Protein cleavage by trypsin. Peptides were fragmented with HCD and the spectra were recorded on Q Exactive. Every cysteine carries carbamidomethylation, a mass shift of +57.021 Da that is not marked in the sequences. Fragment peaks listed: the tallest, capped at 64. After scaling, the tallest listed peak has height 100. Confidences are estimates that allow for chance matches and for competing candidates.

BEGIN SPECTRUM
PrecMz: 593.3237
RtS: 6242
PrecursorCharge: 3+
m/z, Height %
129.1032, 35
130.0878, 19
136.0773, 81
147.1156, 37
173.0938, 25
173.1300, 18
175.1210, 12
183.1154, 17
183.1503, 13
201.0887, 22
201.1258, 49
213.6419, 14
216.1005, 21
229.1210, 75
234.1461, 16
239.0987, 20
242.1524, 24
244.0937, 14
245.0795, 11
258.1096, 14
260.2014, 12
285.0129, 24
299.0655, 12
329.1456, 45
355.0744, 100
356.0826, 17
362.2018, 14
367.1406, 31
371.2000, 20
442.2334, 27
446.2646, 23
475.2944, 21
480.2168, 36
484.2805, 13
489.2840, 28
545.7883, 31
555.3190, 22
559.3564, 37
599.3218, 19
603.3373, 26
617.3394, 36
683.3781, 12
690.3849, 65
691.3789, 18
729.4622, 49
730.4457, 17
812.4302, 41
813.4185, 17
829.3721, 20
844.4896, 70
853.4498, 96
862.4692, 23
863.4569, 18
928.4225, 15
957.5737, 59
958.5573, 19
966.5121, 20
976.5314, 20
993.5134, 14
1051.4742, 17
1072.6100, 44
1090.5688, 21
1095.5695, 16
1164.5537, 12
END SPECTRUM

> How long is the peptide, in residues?
Its length is 15 residues.

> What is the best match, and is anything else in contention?
AEQIIQEIYSQIQSK [99%]

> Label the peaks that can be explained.
129.1032	y1-H2O
130.0878	y1-NH3
136.0773	imm. Y
147.1156	y1
173.0938	a2
201.0887	b2
234.1461	y2
329.1456	b3
362.2018	y3
442.2334	b4
475.2944	y4
484.2805	int EQII
555.3190	b5
603.3373	y5
683.3781	b6
690.3849	y6
812.4302	b7
853.4498	y7
966.5121	y8
1095.5695	y9

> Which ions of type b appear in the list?
b2, b3, b4, b5, b6 and b7.

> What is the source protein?
Transketolase (TKT, P29401), residues 267 to 281.

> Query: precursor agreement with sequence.
Since the calculated m/z is 593.3159, the error works out to +13.2 ppm.

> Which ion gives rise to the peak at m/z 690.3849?
m/z 690.3849 is identified as y6, representing the last 6 residues (SQIQSK), charge 1+.